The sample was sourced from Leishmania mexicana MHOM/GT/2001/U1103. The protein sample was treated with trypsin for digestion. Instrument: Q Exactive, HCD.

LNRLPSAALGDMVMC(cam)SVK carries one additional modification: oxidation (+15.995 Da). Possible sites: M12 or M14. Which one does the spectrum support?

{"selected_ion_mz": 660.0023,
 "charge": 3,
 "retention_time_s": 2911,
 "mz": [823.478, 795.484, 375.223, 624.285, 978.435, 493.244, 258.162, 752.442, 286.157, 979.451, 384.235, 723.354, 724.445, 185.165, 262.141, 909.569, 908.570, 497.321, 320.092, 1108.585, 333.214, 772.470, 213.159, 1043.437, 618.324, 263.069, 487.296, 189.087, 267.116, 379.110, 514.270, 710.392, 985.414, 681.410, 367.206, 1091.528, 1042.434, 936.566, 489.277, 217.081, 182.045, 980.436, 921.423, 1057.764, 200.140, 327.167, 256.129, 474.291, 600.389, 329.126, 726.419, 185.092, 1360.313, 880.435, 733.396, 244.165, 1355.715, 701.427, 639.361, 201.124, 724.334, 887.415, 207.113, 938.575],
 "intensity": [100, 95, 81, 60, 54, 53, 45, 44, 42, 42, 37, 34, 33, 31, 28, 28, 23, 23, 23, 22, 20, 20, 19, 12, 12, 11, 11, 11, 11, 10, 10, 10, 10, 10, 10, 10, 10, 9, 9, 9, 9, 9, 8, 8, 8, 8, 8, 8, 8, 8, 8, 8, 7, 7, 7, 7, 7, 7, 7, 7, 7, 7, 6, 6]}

The modification is placed on M12, which gives LNRLPSAALGDM(ox)VMC(cam)SVK. For y5 at 624.285 and y6 at 723.354, M12 gives a match and placement on M14 gives none.

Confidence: 99%
Assigned peaks:
b8: 823.478
a8: 795.484
y5: 624.285
y9-64: 978.435
y4: 493.244
b7: 752.442
b3: 384.235
y6: 723.354
a7: 724.445
a9: 908.570
b4: 497.321
int(GDM(ox)): 320.092
y3: 333.214
y9 iso1: 1043.437
int(MC(cam)S): 379.110
y8: 985.414
b6: 681.410
b3-17: 367.206
y10-64: 1091.528
y9: 1042.434
b9: 936.566
y8-64: 921.423
a2: 200.140
int(PSAA): 327.167
int(PSA): 256.129